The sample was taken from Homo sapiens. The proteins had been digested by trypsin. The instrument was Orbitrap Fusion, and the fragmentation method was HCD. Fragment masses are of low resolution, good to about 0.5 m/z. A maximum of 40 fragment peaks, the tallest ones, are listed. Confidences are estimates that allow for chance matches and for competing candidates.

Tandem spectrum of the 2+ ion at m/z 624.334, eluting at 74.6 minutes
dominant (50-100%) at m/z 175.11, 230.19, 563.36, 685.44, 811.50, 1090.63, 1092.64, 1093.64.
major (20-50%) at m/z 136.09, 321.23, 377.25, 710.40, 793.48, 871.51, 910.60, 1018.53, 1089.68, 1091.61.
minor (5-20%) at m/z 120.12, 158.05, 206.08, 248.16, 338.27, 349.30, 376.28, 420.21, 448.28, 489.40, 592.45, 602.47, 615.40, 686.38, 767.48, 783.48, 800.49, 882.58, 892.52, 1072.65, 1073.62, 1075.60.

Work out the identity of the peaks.
b(3) at 563.36, y(5) at 685.44, b(5) at 811.50, y(1) at 175.11, imm(Y) at 136.09, b(6) at 910.60, b(4) at 710.40, y(2)-NH3 at 321.23, y(7) at 871.51, b(5)-H2O at 793.48, b(1) at 377.25, a(5) or y(6)-NH3 at 783.48, a(1) at 349.30, imm(F) at 120.12, y(1)-NH3 at 158.05, b(2) at 448.28, a(6) at 882.58, y(5) M+1 at 686.38, b(7) at 1073.62, prec-H2O 2+ at 615.40, y(6) at 800.49, b(6)-H2O at 892.52, y(3)-NH3 or a(2) at 420.21, y(2) at 338.27

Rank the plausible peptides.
{"(tmt)-FADFTVYR": 0.99}